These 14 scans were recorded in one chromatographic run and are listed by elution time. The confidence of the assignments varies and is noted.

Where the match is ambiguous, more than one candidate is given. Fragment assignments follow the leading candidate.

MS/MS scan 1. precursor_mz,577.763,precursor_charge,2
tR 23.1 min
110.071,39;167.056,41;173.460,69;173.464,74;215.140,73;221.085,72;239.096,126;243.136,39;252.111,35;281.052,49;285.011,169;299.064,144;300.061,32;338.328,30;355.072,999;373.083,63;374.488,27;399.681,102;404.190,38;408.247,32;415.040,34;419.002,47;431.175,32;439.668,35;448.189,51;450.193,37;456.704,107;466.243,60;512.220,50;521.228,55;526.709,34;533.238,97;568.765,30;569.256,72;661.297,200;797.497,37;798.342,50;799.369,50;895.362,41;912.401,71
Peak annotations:
y3+	404.190
y4+	533.238
y5+	661.297
y6+	798.342
y6++	399.681
y7+	912.401
y7++	456.704
y8++	521.228
b2+	243.136
y7-NH3+	895.362
y7-NH3++	448.189
y8-H2O++	512.220
a2+	215.140
parent-H2O++	568.765
parent-NH3++	569.256
imm(H)	110.071
Rank 1: LENHQENS[Formyl]R
Probability: 0.85
PTMs: formylation on S8; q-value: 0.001

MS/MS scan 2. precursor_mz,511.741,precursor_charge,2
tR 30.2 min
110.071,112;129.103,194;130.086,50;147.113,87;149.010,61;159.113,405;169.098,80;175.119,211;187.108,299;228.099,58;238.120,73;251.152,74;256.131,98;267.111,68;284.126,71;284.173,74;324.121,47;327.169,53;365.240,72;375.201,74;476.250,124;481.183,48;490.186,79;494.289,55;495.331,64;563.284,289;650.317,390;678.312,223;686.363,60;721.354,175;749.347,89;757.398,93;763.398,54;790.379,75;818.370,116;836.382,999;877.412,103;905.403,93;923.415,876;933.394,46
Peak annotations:
y1+	175.119
y3+	375.201
y4+	476.250
y5+	563.284
y6+	650.317
y7+	721.354
y8+	836.382
y9+	923.415
b2+	187.108
y8-H2O+	818.370
y9-H2O+	905.403
b2-H2O+	169.098
b3-H2O+	284.126
a2+	159.113
Rank 1: VSS[Formyl]ASSTAER
Probability: 0.50
Competing matches: VSSAS[Formyl]STAER 0.40
The doubt is over which residue is modified.

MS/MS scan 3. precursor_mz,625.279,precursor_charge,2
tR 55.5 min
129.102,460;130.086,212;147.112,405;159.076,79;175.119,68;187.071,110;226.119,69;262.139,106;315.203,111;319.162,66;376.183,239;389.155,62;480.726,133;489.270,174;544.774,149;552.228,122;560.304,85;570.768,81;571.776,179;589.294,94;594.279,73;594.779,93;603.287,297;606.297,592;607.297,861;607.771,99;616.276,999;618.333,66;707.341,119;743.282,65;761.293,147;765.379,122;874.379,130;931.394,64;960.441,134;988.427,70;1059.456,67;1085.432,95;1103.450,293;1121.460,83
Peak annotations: nothing assigned
Rank 1: no peptide assigned

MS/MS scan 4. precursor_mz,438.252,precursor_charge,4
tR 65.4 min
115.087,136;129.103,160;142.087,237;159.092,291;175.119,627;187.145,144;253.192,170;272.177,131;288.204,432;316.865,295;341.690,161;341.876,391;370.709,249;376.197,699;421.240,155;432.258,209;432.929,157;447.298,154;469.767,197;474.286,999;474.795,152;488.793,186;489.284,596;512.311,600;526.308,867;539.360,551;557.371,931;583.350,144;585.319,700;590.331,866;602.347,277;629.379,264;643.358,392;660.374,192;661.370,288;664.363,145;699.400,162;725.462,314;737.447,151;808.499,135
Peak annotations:
y1+	175.119
y2+	288.204
y3+	474.286
y4+	602.347
y5+	699.400
b6++	421.240
b7++	469.767
b8++	526.308
y4-NH3+	585.319
y5-NH3++	341.690
imm(W)	159.092
Rank 1: KQK[Carboxymethyl]QNRPIPQWIR
Probability: 0.60
Competing matches: K[Carboxymethyl]QKQNRPIPQWIR 0.10
The doubt is over which residue is modified.

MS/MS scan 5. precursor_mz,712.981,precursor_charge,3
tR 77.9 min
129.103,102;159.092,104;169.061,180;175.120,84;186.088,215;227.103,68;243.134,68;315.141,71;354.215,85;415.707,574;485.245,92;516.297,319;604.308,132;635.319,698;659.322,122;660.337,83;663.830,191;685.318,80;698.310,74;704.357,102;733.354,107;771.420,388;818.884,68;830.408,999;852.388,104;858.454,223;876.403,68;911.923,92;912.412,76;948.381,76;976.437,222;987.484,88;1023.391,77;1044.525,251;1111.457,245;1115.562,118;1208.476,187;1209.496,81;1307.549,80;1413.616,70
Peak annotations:
y7+	604.308
y8+	733.354
y9+	830.408
y9++	415.707
y17++	818.884
y18++	876.403
y19++	911.923
y20++	976.437
b2+	186.088
b12+	1208.476
b13+	1307.549
y1-H2O+	129.103
b2-NH3+	169.061
int(PE)	227.103
Rank 1: GQEADLEAGGEEVPEANGSAGK + a sodium ion in place of a proton (+21.982 Da) (site open)
Probability: 0.40

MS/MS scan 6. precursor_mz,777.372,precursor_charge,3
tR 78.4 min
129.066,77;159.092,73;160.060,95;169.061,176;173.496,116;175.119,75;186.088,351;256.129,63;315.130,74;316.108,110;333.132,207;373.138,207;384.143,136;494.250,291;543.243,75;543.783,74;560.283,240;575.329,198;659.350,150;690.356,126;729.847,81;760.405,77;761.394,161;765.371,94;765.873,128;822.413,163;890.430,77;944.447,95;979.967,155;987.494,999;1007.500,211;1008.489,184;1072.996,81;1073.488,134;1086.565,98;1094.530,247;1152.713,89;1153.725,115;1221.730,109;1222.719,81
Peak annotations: nothing assigned
Rank 1: unassigned

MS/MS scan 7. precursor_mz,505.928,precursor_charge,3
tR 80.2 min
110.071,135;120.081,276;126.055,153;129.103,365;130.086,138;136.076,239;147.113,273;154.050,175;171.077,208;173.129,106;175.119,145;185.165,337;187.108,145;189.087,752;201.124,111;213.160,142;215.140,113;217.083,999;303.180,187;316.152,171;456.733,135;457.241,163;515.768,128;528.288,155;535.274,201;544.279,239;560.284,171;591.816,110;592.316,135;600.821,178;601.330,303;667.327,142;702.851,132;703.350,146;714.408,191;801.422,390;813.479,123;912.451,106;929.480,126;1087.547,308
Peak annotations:
y1+	147.113
y3+	457.241
y4+	528.288
y6+	801.422
y7+	929.480
y8++	515.768
y9+	1087.547
y9++	544.279
y10++	600.821
b2+	217.083
b3+	316.152
y1-H2O+	129.103
y1-NH3+	130.086
y7-NH3+	912.451
y7-NH3++	456.733
y9-H2O++	535.274
y10-H2O++	591.816
a2+	189.087
int(VL-CO)	185.165
int(VL)	213.160
imm(F)	120.081
imm(Y)	136.076
y10-H2O++ 13C	592.316
Rank 1: SEVLGTQSK[Carboxymethyl]AFYK
Probability: 0.75

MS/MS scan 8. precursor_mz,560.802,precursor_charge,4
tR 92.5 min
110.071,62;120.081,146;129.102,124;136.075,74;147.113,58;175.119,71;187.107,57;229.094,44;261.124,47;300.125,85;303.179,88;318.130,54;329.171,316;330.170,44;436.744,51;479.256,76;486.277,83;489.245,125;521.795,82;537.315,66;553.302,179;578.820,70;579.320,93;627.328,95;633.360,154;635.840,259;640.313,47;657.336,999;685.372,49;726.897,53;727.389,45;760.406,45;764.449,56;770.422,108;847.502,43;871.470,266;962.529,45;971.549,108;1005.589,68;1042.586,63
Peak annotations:
y1+	175.119
y2+	303.179
y4+	489.245
y6+	657.336
y6++	329.171
y7+	770.422
y8+	871.470
b7++	436.744
b8+	971.549
b8++	486.277
b9+	1042.586
b9++	521.795
b10++	578.820
b11++	635.840
b12++	685.372
y6-NH3+	640.313
b11-NH3++	627.328
b13-H2O++	726.897
b13-NH3++	727.389
int(NN)	229.094
int(SEL)	330.170
b10++ 13C	579.320
Rank 1: DK[Carboxymethyl]LKSELVANNVTLPAGEQR
Probability: 0.40
Competing matches: DKLK[Carboxymethyl]SELVANNVTLPAGEQR 0.30
The doubt is over which residue is modified.

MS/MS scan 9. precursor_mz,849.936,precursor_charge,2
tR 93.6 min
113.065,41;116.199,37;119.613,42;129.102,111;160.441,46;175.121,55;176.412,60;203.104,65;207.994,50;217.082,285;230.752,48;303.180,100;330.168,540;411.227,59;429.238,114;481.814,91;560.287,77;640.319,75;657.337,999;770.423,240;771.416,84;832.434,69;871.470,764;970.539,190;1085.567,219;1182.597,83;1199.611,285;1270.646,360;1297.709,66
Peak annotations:
y1+	175.121
y2+	303.180
y5+	560.287
y6+	657.337
y7+	770.423
y8+	871.470
y9+	970.539
y10+	1085.567
y11+	1199.611
y12+	1270.646
b2+	217.082
b3+	330.168
b4+	429.238
b4-H2O+	411.227
Rank 1: SELVANN[Deamidated]VTLPAGEQR
Probability: 0.98
PTMs: deamidation on N7; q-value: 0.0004

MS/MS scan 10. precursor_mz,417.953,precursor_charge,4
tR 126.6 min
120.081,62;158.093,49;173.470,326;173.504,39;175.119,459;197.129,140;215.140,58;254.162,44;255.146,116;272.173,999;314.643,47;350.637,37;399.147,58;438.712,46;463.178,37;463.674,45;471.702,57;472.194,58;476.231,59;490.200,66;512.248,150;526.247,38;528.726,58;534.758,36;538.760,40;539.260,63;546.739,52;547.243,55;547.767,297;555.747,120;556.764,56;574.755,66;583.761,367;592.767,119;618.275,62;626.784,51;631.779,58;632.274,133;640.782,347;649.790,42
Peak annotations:
y1+	175.119
y2+	272.173
y8++	472.194
y10++	592.767
y1-NH3+	158.093
y2-H2O+	254.162
y2-NH3+	255.146
y10-H2O++	583.761
a2+	215.140
int(VP)	197.129
imm(F)	120.081
Rank 1: ELLEQISAFDNVPR plus a calcium ion in place of two protons (+37.947 Da), site not determined
Probability: 0.30

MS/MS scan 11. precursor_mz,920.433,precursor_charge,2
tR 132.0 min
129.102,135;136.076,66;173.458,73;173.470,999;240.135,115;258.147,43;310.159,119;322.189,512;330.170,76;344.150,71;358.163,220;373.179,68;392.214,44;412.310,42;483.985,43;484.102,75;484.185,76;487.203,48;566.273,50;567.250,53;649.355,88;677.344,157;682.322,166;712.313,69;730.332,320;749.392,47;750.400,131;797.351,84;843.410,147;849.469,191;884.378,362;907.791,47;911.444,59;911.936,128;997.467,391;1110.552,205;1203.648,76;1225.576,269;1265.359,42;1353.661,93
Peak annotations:
y2+	322.189
y6+	682.322
y7+	797.351
y8+	884.378
y9+	997.467
y10+	1110.552
y11+	1225.576
y12+	1353.661
y12++	677.344
b3+	358.163
b4+	487.203
b6+	730.332
b7+	843.410
b6-H2O+	712.313
a3+	330.170
parent-H2O++	911.444
parent-NH3++	911.936
int(EK-H2O)	240.135
int(EK)	258.147
Rank 1: [Formyl]-TDLEKDIISDTSGDFR
Probability: 0.85
PTMs: formylation on the N-terminus; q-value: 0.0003

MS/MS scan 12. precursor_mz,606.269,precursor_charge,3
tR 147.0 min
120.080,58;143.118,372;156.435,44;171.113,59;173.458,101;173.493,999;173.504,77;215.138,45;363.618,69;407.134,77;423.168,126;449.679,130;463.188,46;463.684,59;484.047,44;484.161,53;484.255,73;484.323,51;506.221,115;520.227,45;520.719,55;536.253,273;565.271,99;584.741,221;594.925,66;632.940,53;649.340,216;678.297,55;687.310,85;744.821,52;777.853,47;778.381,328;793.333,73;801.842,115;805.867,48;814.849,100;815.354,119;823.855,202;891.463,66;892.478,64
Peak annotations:
y3+	423.168
y4+	536.253
y5+	649.340
y6+	778.381
y7+	891.463
y11++	687.310
y12++	744.821
y14++	823.855
b2+	171.113
y11-H2O++	678.297
y14-H2O++	814.849
y14-NH3++	815.354
a2+	143.118
Rank 1: GLGTDEDSLIEIIC[Carboxymethyl]SR + a calcium ion in place of two protons (+37.947 Da) (site open)
Probability: 0.90

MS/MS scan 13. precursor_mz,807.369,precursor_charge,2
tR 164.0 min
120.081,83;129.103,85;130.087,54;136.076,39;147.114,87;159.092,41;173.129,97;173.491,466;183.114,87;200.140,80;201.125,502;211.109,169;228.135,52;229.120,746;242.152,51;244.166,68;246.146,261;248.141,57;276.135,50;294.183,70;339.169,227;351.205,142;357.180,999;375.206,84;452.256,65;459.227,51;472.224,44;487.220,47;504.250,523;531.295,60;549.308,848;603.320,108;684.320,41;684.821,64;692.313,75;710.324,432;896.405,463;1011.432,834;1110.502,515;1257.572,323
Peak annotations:
y1+	147.114
y2+	294.183
y3+	351.205
y4+	452.256
y5+	549.308
y6+	710.324
y7+	896.405
y8+	1011.432
y9+	1110.502
y10+	1257.572
b2+	229.120
b3+	357.180
b4+	504.250
b5+	603.320
y1-H2O+	129.103
y1-NH3+	130.087
y5-H2O+	531.295
y6-H2O+	692.313
y11-H2O++	684.320
b2-H2O+	211.109
b3-H2O+	339.169
b4-NH3+	487.220
a2+	201.125
int(IQ)	242.152
int(QF-CO)	248.141
int(QF)	276.135
int(QFV)	375.206
imm(F)	120.081
imm(W)	159.092
y11-H2O++ 13C	684.821
Rank 1: [Formyl]-SIQFVDWC[Carboxymethyl]PTGFK
Probability: 0.80
Competing matches: S[Formyl]IQFVDWC[Carboxymethyl]PTGFK 0.05
The doubt is over which residue is modified.

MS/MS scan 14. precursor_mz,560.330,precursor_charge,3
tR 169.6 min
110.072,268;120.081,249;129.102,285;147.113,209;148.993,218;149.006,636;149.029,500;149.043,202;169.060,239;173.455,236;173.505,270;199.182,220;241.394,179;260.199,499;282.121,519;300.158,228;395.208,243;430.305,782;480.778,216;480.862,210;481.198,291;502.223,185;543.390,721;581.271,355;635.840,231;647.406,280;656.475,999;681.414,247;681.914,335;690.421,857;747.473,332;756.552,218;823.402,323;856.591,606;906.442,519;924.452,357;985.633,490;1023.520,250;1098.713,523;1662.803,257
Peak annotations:
y1+	147.113
y2+	260.199
y4+	430.305
y5+	543.390
y6+	656.475
y8+	856.591
y9+	985.633
y10+	1098.713
y13++	690.421
b3+	300.158
b6+	581.271
b8+	823.402
b9+	924.452
b10+	1023.520
y1-H2O+	129.102
y13-H2O++	681.414
y13-NH3++	681.914
b2-H2O+	169.060
b9-H2O+	906.442
int(SGH)	282.121
int(LSGH)	395.208
imm(H)	110.072
Rank 1: [Formyl]-SALSGHLETVILGLLK
Probability: 0.70
Competing matches: S[Formyl]ALSGHLETVILGLLK 0.15
The doubt is over which residue is modified.

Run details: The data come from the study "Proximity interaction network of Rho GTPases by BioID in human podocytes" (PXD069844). This one is from Homo sapiens. Sample conditions: material: immortalized podocytes, streptavidin pulldown; treatment: BioID bait Rac1; genotype: wild type. Proteins were digested with trypsin. Spectrometer: Orbitrap Fusion.